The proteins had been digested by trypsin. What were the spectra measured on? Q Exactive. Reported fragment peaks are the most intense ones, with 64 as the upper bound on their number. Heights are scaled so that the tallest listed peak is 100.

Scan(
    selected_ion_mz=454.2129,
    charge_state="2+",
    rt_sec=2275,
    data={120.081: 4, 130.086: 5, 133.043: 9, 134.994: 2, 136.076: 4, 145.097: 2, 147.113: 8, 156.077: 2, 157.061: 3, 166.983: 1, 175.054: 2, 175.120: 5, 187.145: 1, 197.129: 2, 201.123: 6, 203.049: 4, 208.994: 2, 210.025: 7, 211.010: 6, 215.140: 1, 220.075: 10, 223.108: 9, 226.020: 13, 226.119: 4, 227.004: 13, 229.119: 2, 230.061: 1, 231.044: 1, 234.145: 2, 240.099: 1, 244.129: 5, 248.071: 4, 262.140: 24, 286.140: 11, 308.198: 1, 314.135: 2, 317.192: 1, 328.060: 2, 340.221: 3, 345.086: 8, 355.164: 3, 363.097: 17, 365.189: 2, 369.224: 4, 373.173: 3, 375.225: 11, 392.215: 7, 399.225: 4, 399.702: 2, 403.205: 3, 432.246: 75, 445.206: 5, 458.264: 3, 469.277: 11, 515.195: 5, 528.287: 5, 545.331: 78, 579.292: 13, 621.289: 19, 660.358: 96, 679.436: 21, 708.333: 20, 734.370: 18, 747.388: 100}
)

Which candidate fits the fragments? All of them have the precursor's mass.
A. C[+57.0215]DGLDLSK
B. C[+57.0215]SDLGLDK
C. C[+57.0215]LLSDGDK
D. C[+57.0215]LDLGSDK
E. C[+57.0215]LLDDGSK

B = C[+57.0215]SDLGLDK. Series b and y, matched ions: 3 for A, 9 for B, 3 for C, 3 for D and 3 for E.

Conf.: secure
Fragment assignments: 130.086: y1-NH3, 133.043: a1, 147.113: y1, 201.123: int. DL-CO, 220.075: a2, 229.119: int. DL, 230.061: b2-H2O, 244.129: y2-H2O, 248.071: b2, 262.140: y2, 286.140: int. DLG, 345.086: b3-H2O, 363.097: b3, 373.173: int. SDLG, 375.225: y3, 399.225: int. DLGL, 432.246: y4, 445.206: precursor-H2O++, 515.195: b5-H2O, 545.331: y5, 660.358: y6, 747.388: y7